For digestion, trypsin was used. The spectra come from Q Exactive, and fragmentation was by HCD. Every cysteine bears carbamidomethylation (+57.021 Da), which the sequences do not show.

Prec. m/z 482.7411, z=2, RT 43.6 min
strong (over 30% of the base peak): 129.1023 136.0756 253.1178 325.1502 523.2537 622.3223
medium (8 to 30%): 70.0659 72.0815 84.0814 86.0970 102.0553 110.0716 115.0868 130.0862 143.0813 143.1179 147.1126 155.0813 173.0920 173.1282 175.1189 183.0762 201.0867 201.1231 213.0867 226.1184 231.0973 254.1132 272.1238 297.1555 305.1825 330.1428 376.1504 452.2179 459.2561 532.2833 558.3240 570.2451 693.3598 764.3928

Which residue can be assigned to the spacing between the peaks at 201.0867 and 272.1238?
The peaks are 71.0371 apart, matching alanine (A) with residue mass 71.0371.

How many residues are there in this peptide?
10 amino acid residues.

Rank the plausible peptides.
EAAAVAM[+15.9949]TGK
Probability correct: 0.99

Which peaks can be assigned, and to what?
523.2537 -> y5, 622.3223 -> y6, 325.1502 -> b4-18, 129.1023 -> y1-18, 254.1132 -> b3-18, 173.0920 -> a2, 84.0814 -> immonium K-17, 72.0815 -> immonium V, 693.3598 -> y7, 201.0867 -> b2, 147.1126 -> y1, 459.2561 -> y5-64, 764.3928 -> y8, 183.0762 -> b2-18, 305.1825 -> y3, 143.0813 -> AA internal, 130.0862 -> y1-17, 115.0868 -> AA-28 internal, 272.1238 -> b3, 558.3240 -> y6-64, 452.2179 -> y4, 102.0553 -> a1

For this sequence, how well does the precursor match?
m/z (calc) = 482.7420; error = -2.0 ppm.

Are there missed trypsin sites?
Missed cleavages: none.

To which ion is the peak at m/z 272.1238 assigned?
That's b3 at m/z 272.1238, in other words the first 3 residues (EAA), charge 1+.

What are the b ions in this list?
b2 and b3.